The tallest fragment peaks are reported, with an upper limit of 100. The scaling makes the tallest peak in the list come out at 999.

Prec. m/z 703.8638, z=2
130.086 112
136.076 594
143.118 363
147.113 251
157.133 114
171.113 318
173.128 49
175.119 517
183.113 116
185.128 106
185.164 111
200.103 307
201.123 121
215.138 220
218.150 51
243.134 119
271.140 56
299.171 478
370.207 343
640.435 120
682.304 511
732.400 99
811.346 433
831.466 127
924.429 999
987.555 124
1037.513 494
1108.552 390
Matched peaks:
| m/z | ion |
|---|---|
| 924.429 | y8 |
| 175.119 | y1 |
| 1037.513 | y9 |
| 299.171 | b3 |
| 811.346 | y7 |
| 1108.552 | y10 |
| 143.118 | int. AV-CO |
| 370.207 | b4 |
| 171.113 | int. AV |
| 200.103 | b2 |
| 157.133 | int. AI-CO |
| 185.128 | int. AI |
Plausible peptides: {"QAVAIIFTDDSAR": 0.90}
Mods: none | Monoisotopic mass: 1405.7201 Da | From protein: Docking protein 4 (DOK4, Q8TEW6) | Protein's organism: Homo sapiens | Precursor neutral mass: 1405.713 Da | Stretches of unproven order: Q1-A2, F7-A12

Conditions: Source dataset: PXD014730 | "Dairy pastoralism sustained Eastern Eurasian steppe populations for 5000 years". This one is from Homo sapiens. Proteins were subjected to digestion with trypsin. The measurements were made on Q Exactive.